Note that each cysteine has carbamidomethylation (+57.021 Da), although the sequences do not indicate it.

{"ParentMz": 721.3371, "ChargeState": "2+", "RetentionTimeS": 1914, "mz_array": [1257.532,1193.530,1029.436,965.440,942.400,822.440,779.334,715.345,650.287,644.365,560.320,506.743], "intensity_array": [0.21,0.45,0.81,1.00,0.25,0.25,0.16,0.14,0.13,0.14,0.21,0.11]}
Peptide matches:
1) ALDISYEM(ox)EAAGR - 90%
PTMs: oxidation on M8 | Elemental formula: C60H96N16O23S | Calculated mass: 1440.6555 Da | Precursor mass error: +2.9 ppm | Intensity explained: 41% | Backbone bonds with an ion: 5 of 12 | Measured neutral mass: 1440.660 Da
Fragment assignments:
m/z 1029.436: y9
m/z 942.400: y8
m/z 1257.532: y11
m/z 779.334: y7
m/z 650.287: y6

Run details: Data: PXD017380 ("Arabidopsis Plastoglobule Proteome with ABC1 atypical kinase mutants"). Sample source (organism): Arabidopsis thaliana. Peptides were produced with trypsin as the protease. Recorded on Q Exactive.